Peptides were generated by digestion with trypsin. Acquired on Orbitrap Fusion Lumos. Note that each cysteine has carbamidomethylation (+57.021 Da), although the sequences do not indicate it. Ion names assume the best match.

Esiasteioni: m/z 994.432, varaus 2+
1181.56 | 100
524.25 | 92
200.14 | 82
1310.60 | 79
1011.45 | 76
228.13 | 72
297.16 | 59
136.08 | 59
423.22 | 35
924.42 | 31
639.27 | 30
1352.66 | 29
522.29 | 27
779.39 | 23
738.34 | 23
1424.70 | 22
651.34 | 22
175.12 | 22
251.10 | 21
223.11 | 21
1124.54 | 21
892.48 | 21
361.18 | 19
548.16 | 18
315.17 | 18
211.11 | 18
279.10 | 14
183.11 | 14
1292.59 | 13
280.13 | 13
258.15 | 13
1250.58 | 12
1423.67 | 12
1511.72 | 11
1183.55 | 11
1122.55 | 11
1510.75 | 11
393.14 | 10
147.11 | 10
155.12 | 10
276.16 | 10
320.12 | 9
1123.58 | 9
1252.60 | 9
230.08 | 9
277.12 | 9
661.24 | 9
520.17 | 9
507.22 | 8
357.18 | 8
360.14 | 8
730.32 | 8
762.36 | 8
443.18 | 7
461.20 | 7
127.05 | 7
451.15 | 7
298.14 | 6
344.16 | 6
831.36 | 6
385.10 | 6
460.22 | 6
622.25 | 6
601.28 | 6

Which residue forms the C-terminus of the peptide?
Arginine, i.e. R.

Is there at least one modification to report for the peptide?
None.

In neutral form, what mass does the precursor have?
In daltons, 1986.849, from (m/z − 1.00728) × 2.

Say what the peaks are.
175.12 y1 | 361.18 y3 | 524.25 y4 | 639.27 y5 | 738.34 y6 | 924.42 y7 | 1011.45 y8 | 1124.54 y9 | 1181.56 y10 | 1310.60 y11 | 1423.67 y12 | 451.15 b4 | 344.16 y3-NH3 | 507.22 y4-NH3 | 622.25 y5-NH3 | 1292.59 y11-H2O | 548.16 b5-NH3 | 661.24 b6-NH3 | 200.14 int NL-CO | 228.13 int NL | 230.08 int DN | 251.10 int DY-CO | 258.15 int GLS | 279.10 int DY | 357.18 int NLE | 393.14 int YDN | 136.08 immonium Y

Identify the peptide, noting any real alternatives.
GDYDNLEGLSWVDYGER (90%)

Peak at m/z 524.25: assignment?
At m/z 524.25 the ion is y4, which denotes the last 4 residues (YGER), charge 1+.

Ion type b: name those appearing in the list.
b4.

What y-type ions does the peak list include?
y1, y3, y4, y5, y6, y7, y8, y9, y10, y11 and y12.

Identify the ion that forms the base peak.
For m/z 1181.56, the assignment is y10: the last 10 residues (GLSWVDYGER), charge 1+.